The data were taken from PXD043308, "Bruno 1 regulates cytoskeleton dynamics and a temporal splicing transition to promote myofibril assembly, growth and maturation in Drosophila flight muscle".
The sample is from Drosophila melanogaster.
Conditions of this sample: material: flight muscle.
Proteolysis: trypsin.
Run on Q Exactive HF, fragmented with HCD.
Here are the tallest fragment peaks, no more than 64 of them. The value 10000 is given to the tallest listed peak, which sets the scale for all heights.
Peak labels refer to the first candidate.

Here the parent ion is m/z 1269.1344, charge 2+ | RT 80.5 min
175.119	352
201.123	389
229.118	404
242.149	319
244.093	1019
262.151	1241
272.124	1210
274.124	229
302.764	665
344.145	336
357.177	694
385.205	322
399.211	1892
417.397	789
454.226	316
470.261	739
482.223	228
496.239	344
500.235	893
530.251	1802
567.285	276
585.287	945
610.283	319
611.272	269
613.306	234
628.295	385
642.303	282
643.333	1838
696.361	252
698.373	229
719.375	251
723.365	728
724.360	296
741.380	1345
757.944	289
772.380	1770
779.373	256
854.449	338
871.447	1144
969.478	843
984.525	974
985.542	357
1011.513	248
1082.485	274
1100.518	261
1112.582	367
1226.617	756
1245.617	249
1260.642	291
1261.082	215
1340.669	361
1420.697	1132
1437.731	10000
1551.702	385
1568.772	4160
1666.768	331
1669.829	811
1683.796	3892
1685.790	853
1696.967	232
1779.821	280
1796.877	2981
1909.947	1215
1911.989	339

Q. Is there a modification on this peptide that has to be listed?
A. No, there is none to report.

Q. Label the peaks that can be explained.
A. 175.119 [y1 +R]; 262.151 [y2 +S]; 399.211 [y3 +H]; 530.251 [y4 +M]; 643.333 [y5 +L]; 772.380 [y6 +E]; 871.447 [y7 +V]; 984.525 [y8 +L]; 1112.582 [y9 +Q]; 1226.617 [y10 +N]; 1340.669 [y11 +N]; 1437.731 [y12 +P]; 719.375 [y12++]; 1568.772 [y13 +M]; 1683.796 [y14 +D]; 1796.877 [y15 +L]; 1909.947 [y16 +L]; 272.124 [b3 +GVD]; 385.205 [b4 +L]; 500.235 [b5 +D]; 628.295 [b6 +Q]; 741.380 [b7 +L]; 854.449 [b8 +L]; 969.478 [b9 +D]; 1100.518 [b10 +M]; 1420.697 [y12-NH3]; 1666.768 [y14-NH3]; 1779.821 [y15-NH3]; 482.223 [b5-H2O]; 610.283 [b6-H2O]; 611.272 [b6-NH3]; 723.365 [b7-H2O]; 724.360 [b7-NH3]; 201.123 [internal DL-CO]; 229.118 [internal DL]; 242.149 [internal QL]; 244.093 [internal DQ]; 344.145 [internal DLD]; 357.177 [internal LDQ]; 470.261 [internal LDQL]; 567.285 [internal PNNQL]

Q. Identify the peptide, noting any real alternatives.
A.
1. GVDLDQLLDMPNNQLVELMHSR (99%)

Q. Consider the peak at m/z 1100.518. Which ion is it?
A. It is b10 at m/z 1100.518: the first 10 residues (GVDLDQLLDM), charge 1+.

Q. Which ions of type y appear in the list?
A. y1, y2, y3, y4, y5, y6, y7, y8, y9, y10, y11, y12, y13, y14, y15 and y16.